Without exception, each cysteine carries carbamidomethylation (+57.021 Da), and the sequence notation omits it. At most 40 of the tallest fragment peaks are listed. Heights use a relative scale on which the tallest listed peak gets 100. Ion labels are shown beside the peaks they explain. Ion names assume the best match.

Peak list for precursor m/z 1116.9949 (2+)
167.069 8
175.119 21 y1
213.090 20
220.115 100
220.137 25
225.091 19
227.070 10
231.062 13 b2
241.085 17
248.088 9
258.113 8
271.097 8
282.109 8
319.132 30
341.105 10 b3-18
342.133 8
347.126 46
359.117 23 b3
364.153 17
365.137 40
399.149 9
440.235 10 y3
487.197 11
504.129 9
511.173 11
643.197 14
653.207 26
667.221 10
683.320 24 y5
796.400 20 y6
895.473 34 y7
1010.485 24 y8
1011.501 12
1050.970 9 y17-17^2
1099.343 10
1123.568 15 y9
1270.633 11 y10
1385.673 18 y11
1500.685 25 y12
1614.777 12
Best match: DDQCTIDDFIDVINEQHR
Confidence: 99%
Mods: only the fixed ones
Elemental formula: C92H141N27O36S
Calculated mass: 2231.9753 Da
Matched intensity: 34%
Bond coverage: 12 of 17
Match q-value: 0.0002
Source protein: Ribosome-interacting GTPase 2 (RBG2, P53295)
Protein's organism: Saccharomyces cerevisiae
Neutral mass: 2231.975 Da
Residues whose order the peaks leave open: C4-I6, N14-E15, Q16-H17

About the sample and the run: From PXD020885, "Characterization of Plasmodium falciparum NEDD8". This one is from Saccharomyces cerevisiae. Sample conditions: strain: BY4741; material: anti-HA immunoprecipitate of cell lysate; genotype: rub1 deletion expressing HA-tagged P. falciparum NEDD8; treatment: anti-HA immunoprecipitation; medium: YPD; extract: in-gel tryptic digest. Enzyme: trypsin. Instrument = Q Exactive HF; fragmentation = HCD.